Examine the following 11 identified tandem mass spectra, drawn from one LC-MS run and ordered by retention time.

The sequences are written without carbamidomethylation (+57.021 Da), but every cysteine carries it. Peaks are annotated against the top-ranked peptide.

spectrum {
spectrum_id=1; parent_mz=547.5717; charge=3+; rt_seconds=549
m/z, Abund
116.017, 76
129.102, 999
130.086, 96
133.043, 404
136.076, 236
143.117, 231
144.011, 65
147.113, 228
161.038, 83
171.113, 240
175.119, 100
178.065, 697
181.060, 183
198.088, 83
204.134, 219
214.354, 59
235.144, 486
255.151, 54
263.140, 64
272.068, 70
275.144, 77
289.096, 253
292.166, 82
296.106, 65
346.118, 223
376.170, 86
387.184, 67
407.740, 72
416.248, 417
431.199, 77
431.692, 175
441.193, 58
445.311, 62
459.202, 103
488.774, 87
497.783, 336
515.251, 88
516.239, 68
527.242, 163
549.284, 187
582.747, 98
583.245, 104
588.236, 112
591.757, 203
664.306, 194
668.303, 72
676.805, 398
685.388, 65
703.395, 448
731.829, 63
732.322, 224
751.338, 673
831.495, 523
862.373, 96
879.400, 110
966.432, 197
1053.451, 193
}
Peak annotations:
129.102	y1-H2O
130.086	y1-NH3
133.043	a1
143.117	internal GL-CO
147.113	y1
171.113	internal GL
272.068	b2-NH3
275.144	y4(2+)
289.096	b2
346.118	b3
376.170	y6(2+)
387.184	internal GLES
431.199	y7-H2O(2+)
431.692	y7-NH3(2+)
441.193	b4-H2O
459.202	b4
527.242	y9(2+)
549.284	y4
582.747	y10-H2O(2+)
583.245	y10-NH3(2+)
588.236	b5
591.757	y10(2+)
664.306	y5
668.303	y12-NH3(2+)
676.805	y12(2+)
731.829	y13-H2O(2+)
732.322	y13-NH3(2+)
751.338	y6
862.373	y7-NH3
879.400	y7
966.432	y8
1053.451	y9
Peptide: CQGLESSQSDCNKK [confident]
PTMs: only the fixed ones | Elemental formula: C62H105N21O27S2 | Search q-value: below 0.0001 | Observed mass: 1639.693 Da

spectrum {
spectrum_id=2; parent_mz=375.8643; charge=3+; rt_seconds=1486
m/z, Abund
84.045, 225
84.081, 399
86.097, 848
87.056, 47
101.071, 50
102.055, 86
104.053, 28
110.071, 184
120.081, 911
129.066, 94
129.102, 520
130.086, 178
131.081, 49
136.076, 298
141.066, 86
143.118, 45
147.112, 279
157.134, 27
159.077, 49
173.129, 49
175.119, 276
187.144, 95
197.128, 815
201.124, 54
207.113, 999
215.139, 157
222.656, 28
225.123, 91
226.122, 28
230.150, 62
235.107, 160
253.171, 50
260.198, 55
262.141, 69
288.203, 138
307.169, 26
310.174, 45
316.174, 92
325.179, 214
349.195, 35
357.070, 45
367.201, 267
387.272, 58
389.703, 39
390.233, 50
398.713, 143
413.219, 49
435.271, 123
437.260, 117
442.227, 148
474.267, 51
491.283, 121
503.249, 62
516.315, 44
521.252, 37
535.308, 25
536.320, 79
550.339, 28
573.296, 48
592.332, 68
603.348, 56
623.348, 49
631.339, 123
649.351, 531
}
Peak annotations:
84.045	immonium E-H2O
84.081	immonium K-NH3
86.097	immonium L/I
102.055	a1
120.081	immonium F
129.102	y1-H2O
130.086	y1-NH3
131.081	internal GT-CO
141.066	internal GT-H2O
147.112	y1
159.077	internal GT
173.129	internal LS-CO
201.124	internal LS
207.113	internal SF-CO
215.139	a2
225.123	b2-H2O
230.150	internal TK
235.107	internal SF
262.141	y2
316.174	y6-H2O(2+)
325.179	y6(2+)
389.703	y7-H2O(2+)
390.233	y3
398.713	y7(2+)
442.227	y8(2+)
491.283	y4
592.332	y5
631.339	y6-H2O
649.351	y6
Peptide: ELSFGTTKDK [confident]
PTMs: none | Elemental formula: C49H80N12O18 | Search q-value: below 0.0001 | Observed mass: 1124.571 Da

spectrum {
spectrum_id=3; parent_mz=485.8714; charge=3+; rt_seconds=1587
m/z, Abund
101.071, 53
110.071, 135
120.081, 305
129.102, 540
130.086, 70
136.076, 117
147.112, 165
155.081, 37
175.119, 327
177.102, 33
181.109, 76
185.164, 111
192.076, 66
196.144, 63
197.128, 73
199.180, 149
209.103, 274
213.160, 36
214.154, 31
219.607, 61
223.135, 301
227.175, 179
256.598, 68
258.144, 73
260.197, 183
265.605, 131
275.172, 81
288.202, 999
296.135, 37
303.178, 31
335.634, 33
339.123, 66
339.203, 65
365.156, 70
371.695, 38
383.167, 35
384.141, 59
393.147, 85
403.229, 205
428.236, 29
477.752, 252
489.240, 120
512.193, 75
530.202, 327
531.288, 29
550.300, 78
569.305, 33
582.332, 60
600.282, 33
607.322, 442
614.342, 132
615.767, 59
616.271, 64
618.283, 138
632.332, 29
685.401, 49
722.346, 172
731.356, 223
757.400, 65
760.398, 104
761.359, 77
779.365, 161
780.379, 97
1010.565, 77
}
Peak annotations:
110.071	immonium H
120.081	immonium F
175.119	y1
181.109	a2
209.103	b2
256.598	b5-H2O(2+)
265.605	b5(2+)
288.202	y2
296.135	b3
339.123	b6(2+)
365.156	b4-H2O
383.167	b4
403.229	y3
512.193	b5-H2O
530.202	b5
550.300	y4
607.322	y5
722.346	y6
761.359	y7-H2O
779.365	y7
Peptide: AHSSM(ox)M(ox)GDGFDIR [confident]
PTMs: oxidation on M5 and oxidation on M6 | Elemental formula: C58H90N18O22S2 | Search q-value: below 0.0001 | Observed mass: 1454.592 Da

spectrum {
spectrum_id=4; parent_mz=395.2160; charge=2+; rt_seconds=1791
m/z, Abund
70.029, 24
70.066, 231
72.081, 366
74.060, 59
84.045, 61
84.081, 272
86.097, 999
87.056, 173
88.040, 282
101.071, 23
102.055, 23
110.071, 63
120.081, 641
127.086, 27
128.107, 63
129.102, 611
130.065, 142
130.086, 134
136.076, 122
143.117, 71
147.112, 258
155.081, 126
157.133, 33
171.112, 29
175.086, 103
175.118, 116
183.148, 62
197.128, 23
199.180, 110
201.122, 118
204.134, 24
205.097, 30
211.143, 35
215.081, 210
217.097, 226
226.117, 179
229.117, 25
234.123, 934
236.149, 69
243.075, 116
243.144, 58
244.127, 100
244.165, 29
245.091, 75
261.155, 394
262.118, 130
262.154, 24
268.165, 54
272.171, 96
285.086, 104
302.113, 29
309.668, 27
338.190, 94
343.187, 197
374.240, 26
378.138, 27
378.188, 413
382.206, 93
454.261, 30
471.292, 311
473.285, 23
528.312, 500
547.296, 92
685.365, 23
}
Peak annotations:
70.066	immonium P
84.081	immonium K-NH3
86.097	immonium L/I
87.056	a1
120.081	immonium F
127.086	internal GP-CO
129.102	y1-H2O
130.086	y1-NH3
147.112	y1
155.081	internal GP
183.148	internal PI-CO
205.097	internal FG
211.143	internal PI
234.123	a2
236.149	y4(2+)
243.144	y2-H2O
244.127	y2-NH3
245.091	b2-NH3
261.155	y2
262.118	b2
268.165	internal GPI
302.113	b3-NH3
338.190	y6(2+)
374.240	y3
382.206	internal GPIN
454.261	y4-NH3
471.292	y4
528.312	y5
Peptide: NFGPINK [confident]
PTMs: none | Elemental formula: C36H56N10O10 | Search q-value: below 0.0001 | Observed mass: 788.417 Da

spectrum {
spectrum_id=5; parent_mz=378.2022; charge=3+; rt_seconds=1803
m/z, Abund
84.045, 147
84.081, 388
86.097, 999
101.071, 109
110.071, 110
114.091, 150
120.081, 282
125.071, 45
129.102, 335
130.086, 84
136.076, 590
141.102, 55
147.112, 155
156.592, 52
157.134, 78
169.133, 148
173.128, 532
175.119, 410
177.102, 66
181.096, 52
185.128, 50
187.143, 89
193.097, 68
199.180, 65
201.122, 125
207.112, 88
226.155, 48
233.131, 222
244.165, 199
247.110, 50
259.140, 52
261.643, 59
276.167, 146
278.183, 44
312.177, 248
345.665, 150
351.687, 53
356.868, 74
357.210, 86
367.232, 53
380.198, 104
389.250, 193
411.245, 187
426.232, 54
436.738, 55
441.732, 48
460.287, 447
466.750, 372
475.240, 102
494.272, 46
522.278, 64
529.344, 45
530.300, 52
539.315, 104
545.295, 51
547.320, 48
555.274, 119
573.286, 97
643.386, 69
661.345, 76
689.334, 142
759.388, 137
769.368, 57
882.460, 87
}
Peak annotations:
84.045	immonium Q-NH3
86.097	immonium L/I
101.071	immonium Q
110.071	immonium H
136.076	immonium Y
156.592	y2(2+)
175.119	y1
233.131	a2
261.643	y4-NH3(2+)
312.177	y2
351.687	y5(2+)
356.868	parent-CH4SO(3+)
367.232	b4-CH4SO
380.198	y6(2+)
411.245	y3
436.738	y7(2+)
522.278	y4-NH3
530.300	b5-CH4SO
759.388	y6
Peptide: M(ox)IIGYQVHR [confident]
PTMs: oxidation on M1 | Elemental formula: C50H81N15O13S | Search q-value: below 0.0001 | Observed mass: 1131.585 Da
Likely also present: KLDDTVAITR (3+, m/z 377.88): y2 276.167, b3 357.210, y3 389.250, y4 460.287, b5 573.286

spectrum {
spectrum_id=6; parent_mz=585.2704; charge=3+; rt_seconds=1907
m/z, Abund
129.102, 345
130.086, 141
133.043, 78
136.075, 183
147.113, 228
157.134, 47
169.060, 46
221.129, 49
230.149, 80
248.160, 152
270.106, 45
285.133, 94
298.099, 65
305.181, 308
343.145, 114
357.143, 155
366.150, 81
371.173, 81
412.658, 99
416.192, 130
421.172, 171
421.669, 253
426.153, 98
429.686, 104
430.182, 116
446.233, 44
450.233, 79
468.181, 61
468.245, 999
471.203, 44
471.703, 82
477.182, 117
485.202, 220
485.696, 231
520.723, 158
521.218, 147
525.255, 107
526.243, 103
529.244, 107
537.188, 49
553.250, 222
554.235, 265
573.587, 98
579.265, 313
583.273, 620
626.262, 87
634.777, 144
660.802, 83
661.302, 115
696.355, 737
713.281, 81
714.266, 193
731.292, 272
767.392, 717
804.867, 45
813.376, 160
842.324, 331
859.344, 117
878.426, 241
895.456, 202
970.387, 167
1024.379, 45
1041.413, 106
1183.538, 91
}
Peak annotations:
129.102	y1-H2O
130.086	y1-NH3
133.043	immonium C(cam)
136.075	immonium Y
147.113	y1
169.060	b2-NH3
230.149	y2-H2O
248.160	y2
270.106	b3-NH3
285.133	internal FH
298.099	internal HC
305.181	y3
357.143	b6-H2O(2+)
366.150	b6(2+)
416.192	b4-H2O
421.172	b7-H2O(2+)
421.669	b7-NH3(2+)
426.153	internal HCQ
430.182	b7(2+)
450.233	y4-H2O
468.245	y4
485.202	b8-H2O(2+)
485.696	b8-NH3(2+)
520.723	b9-H2O(2+)
521.218	b9-NH3(2+)
553.250	b5-H2O
554.235	b5-NH3
579.265	parent-H2O(3+)
583.273	y5
634.777	b11-H2O(2+)
660.802	y11(2+)
661.302	y11(2+) 13C
696.355	y6
713.281	b6-H2O
714.266	b6-NH3
731.292	b6
767.392	y7
813.376	y14(2+)
842.324	b7-NH3
859.344	b7
878.426	y8-NH3
895.456	y8
970.387	b8-NH3
1041.413	b9-NH3
1183.538	y10
Peptide: QGTFHCQQALDYGTK [confident]
PTMs: only the fixed ones | Elemental formula: C75H112N22O25S | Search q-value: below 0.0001 | Observed mass: 1752.789 Da

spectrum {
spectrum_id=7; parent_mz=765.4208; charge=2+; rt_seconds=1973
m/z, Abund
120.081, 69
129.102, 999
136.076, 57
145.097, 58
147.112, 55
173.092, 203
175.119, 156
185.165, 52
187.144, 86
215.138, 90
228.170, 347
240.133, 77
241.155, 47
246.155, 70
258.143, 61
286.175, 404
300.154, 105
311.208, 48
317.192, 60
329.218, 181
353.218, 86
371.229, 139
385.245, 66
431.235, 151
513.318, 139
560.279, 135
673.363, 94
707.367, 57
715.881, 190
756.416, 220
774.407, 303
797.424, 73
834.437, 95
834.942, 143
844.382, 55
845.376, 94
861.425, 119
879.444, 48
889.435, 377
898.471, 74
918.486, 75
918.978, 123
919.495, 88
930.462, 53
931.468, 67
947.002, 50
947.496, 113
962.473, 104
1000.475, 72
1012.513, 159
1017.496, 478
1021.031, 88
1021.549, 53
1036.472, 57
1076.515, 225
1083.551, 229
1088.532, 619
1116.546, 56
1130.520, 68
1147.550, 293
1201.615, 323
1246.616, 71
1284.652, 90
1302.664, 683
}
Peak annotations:
175.119	y1
187.144	internal TL-CO
215.138	internal TL
228.170	b2
246.155	y2
286.175	internal TLA
311.208	b3-H2O
329.218	b3
431.235	y4
560.279	y5
673.363	y6
707.367	y13-NH3(2+)
715.881	y13(2+)
774.407	y7
889.435	y8
1000.475	y9-NH3
1017.496	y9
1088.532	y10
1201.615	y11
1284.652	y12-H2O
1302.664	y12
Peptide: VKTLAQDTLEANAR [confident]
PTMs: none | Elemental formula: C64H112N20O23 | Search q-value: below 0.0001 | Observed mass: 1528.827 Da

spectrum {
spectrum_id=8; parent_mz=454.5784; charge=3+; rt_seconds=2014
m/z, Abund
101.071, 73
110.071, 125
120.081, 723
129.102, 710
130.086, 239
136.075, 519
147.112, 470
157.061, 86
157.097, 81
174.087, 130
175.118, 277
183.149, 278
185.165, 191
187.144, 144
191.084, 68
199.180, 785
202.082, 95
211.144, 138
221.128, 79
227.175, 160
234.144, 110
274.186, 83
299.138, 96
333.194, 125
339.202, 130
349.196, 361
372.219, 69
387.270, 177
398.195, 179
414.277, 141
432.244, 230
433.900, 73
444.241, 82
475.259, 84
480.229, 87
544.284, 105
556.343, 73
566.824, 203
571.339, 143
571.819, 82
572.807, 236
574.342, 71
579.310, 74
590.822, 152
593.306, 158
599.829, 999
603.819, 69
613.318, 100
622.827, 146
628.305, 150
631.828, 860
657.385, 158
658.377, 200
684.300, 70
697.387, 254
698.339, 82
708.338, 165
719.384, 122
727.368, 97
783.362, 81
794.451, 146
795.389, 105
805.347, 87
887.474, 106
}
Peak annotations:
129.102	a2
157.097	b2
175.118	y1
274.186	y2
387.270	y3
599.829	y11-CH4SO(2+)
622.827	y11-H2O(2+)
631.828	y11(2+)
727.368	b7
Peptide: VGGRLEDTM(ox)LVR [confident]
PTMs: oxidation on M9 | Elemental formula: C56H100N18O19S | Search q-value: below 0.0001 | Observed mass: 1360.713 Da

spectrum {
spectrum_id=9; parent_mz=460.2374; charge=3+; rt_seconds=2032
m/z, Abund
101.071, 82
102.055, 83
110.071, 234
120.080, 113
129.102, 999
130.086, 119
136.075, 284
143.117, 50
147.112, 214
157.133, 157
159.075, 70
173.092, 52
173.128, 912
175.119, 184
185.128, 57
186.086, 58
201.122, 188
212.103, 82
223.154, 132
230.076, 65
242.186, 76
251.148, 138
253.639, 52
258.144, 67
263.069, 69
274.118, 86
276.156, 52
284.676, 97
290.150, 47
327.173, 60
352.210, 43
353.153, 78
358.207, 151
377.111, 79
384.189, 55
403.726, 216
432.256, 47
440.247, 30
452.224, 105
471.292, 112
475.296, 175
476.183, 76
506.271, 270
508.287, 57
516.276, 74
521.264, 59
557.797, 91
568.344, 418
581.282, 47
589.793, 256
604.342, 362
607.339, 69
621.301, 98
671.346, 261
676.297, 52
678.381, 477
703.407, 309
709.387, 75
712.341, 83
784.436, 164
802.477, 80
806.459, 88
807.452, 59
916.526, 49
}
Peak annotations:
102.055	immonium E
173.128	a2
175.119	y1
201.122	b2
352.210	y6(2+)
377.111	internal M(ox)DN
475.296	y4
476.183	internal M(ox)DNV
516.276	y9(2+)
557.797	y10-CH4SO(2+)
581.282	y10-NH3(2+)
589.793	y10(2+)
604.342	y5
676.297	b6
703.407	y6
802.477	y7
916.526	y8
Peptide: SLM(ox)DNVVEATKR [confident]
PTMs: oxidation on M3 | Elemental formula: C56H99N17O21S | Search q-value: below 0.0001 | Observed mass: 1377.690 Da

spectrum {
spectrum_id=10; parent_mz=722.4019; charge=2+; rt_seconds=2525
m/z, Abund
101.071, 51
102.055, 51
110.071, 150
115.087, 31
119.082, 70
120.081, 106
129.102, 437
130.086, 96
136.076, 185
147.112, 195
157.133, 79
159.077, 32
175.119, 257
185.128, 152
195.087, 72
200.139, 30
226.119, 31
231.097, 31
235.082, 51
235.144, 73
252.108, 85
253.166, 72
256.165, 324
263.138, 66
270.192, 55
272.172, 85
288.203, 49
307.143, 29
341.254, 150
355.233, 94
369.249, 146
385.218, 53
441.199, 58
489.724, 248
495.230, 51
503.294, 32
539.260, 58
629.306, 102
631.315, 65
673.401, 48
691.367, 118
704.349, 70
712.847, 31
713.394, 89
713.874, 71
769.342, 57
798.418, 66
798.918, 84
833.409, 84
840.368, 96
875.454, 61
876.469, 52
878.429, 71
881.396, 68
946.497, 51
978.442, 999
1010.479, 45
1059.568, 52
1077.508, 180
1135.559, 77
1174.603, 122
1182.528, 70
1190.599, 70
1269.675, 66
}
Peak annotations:
101.071	immonium Q
102.055	immonium E
175.119	y1
253.166	b2-NH3
270.192	b2
385.218	b3
713.394	parent-H2O(2+)
833.409	y7
946.497	y8
1059.568	y9
1174.603	y10
1269.675	b11
Peptide: IRDIISQVQSER [probable]
PTMs: none | Elemental formula: C60H106N20O21 | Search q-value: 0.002 | Observed mass: 1442.789 Da
Likely also present: LAAIVPHDQYYR (2+, m/z 723.38): b2 185.128, b3 256.165, b4 369.249, y4 629.306, y7 978.442, y8 1077.508, y9 1190.599

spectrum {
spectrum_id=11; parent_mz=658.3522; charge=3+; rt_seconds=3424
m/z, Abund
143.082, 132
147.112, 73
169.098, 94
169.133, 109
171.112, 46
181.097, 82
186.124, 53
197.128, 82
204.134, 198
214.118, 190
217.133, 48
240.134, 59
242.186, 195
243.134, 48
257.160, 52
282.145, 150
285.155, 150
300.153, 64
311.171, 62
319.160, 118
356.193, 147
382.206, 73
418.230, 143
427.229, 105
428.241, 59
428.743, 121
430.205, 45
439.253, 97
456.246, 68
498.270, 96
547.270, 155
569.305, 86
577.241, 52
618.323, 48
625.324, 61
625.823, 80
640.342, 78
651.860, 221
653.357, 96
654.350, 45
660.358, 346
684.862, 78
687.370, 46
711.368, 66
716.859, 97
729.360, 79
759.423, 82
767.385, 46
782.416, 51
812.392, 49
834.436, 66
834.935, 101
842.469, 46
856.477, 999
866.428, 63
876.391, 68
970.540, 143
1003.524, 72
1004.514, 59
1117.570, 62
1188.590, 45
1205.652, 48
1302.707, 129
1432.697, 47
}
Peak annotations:
147.112	y1
169.133	internal PV-CO
186.124	y2-H2O
197.128	internal PV
204.134	y2
242.186	b2
243.134	internal LE
282.145	internal PTT-H2O
300.153	internal PTT
319.160	y3
418.230	y4
428.743	y8(2+)
430.205	internal PFGQ
439.253	internal PVLE
547.270	y5
577.241	internal PFGQM(ox)
660.358	y6
684.862	y13-CH4SO(2+)
716.859	y13(2+)
759.423	y7
767.385	y14(2+)
834.436	y16-CH4SO(2+)
834.935	y16-CH4SO(2+) 13C
842.469	b8
856.477	y8
866.428	y16(2+)
970.540	b9
1003.524	y9
1117.570	b10
1188.590	y11
1432.697	y13
Peptide: IKPTTPFGQM(ox)PVLEVDGK [confident]
PTMs: oxidation on M10 | Elemental formula: C89H145N21O27S | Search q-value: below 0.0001 | Observed mass: 1972.035 Da

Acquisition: Sample species: Nasonia vitripennis. The sample was digested using trypsin. For these measurements the instrument was Q Exactive HF.